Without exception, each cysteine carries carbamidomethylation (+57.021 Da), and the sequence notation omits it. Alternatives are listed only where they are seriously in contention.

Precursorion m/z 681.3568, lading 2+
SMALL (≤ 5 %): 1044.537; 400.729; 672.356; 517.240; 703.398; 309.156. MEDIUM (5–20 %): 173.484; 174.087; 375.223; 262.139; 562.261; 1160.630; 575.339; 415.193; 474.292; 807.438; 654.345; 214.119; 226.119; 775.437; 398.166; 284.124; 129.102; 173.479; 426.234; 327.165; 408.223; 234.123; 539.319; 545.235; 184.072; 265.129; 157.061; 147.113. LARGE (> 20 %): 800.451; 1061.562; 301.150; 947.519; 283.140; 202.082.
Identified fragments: 147.113: y1 | 262.139: y2 | 375.223: y3 | 474.292: y4 | 575.339: y5 | 703.398: y6 | 800.451: y7 | 400.729: y7(2+) | 947.519: y8 | 1061.562: y9 | 1160.630: y10 | 202.082: b2 | 301.150: b3 | 415.193: b4 | 562.261: b5 | 129.102: y1-H2O | 1044.537: y9-NH3 | 184.072: b2-H2O | 283.140: b3-H2O | 284.124: b3-NH3 | 398.166: b4-NH3 | 545.235: b5-NH3 | 174.087: a2 | 672.356: precursor-H2O(2+) | 214.119: internal VN | 226.119: internal PQ | 309.156: internal PQT-H2O | 327.165: internal PQT | 426.234: internal PQTV | 539.319: internal PQTVL | 654.345: internal PQTVLD
Peptide call: NSVNFPQTVLDK
Chance of being right: 99%
Modified residues: none
Calculated mass: 1360.6987 Da
Intensity explained: 87%
Backbone bonds with an ion: 10 of 11
From protein: Phosphoglycerate dehydrogenase (CHLRE_07g344400v5, A0A2K3DKV5)
Protein's organism: Chlamydomonas reinhardtii
Measured neutral mass: 1360.699 Da
Order taken from the database: N1-S2

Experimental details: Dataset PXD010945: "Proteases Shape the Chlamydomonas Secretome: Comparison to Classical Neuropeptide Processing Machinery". In terms of species, the sample is from Chlamydomonas reinhardtii. Digestion: trypsin. MS2 spectra: HCD, acquired on Orbitrap Fusion.